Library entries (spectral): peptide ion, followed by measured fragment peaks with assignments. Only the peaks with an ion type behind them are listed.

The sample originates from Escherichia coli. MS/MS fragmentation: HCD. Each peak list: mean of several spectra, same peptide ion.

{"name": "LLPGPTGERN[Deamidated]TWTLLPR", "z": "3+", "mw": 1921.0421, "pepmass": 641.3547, "masses": [199.180,886.516,217.082,227.176,175.119,272.173,189.087,255.145,599.390,159.092,498.341,656.298,848.449,799.925,1001.537,385.260,368.232,458.198,159.077,211.144], "heights": [100,74,37,30,27,20,20,19,18,17,17,9,8,7,6,6,5,5,4,4], "ann": ["a2+","y7+","int(N[Deamidated]T)","b2+","y1+","y2+","int(N[Deamidated]T-CO)","y2-NH3+","y5+","W immonium","y4+","int(PTGERN[Deamidated])","y15++","y14++","y8+","y3+","y3-NH3+","int(GERN[Deamidated])","int(TG)","int(LP)"]}
Probability: 99%